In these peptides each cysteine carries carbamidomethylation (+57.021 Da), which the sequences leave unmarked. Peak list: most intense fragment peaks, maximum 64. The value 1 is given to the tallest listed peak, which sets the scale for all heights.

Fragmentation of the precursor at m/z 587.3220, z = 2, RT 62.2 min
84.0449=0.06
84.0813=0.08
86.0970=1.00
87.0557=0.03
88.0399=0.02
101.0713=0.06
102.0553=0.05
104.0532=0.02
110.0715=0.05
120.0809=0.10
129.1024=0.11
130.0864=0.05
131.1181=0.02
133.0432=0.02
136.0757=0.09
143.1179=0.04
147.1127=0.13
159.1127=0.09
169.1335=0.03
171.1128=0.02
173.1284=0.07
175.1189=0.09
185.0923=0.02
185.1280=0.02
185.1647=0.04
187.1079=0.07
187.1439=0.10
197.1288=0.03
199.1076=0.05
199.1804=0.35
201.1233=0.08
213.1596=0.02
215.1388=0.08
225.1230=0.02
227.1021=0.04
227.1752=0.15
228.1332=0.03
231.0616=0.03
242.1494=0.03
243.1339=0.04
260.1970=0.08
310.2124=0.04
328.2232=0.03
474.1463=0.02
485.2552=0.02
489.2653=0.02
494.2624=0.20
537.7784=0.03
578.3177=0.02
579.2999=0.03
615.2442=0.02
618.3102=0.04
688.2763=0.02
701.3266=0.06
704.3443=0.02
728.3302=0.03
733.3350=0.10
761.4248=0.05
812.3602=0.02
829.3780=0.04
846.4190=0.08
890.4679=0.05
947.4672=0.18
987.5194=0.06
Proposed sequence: LLTLDENDIK
Posterior probability: 0.99
Elemental formula: C51H88N12O19 | Monoisotopic mass: 1172.6289 Da | Matched intensity: 61% | Bonds covered: 7 of 9 | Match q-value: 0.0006 | Source protein: Ribosomal protein S9 (GL50803_004547, A8BKS8) | Location: 61-70 | Observed mass: 1172.629 Da | Residues the ladder does not order: N7-D8
Fragment annotation: 147.1127 y1 | 260.1970 y2 | 489.2653 y4 | 618.3102 y5 | 733.3350 y6 | 846.4190 y7 | 947.4672 y8 | 227.1752 b2 | 328.2232 b3 | 129.1024 y1-H2O | 130.0864 y1-NH3 | 310.2124 b3-H2O | 199.1804 a2 | 578.3177 parent-H2O^2 | 187.1439 int(LT-CO) | 197.1288 int(LT-H2O) | 215.1388 int(LT) | 474.1463 int(DEND) | 84.0449 E-H2O immonium | 84.0813 K-NH3 immonium | 86.0970 L/I immonium | 87.0557 N immonium | 88.0399 D immonium | 102.0553 E immonium

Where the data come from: The sample was sourced from Giardia lamblia ATCC 50803. Sample details: material: trophozoite cells; medium: TYI-S-33; strain: WB-C6; genotype: parental, metronidazole sensitive. Peptides were generated by digestion with trypsin. The instrument was Q Exactive Plus, and the fragmentation method was HCD.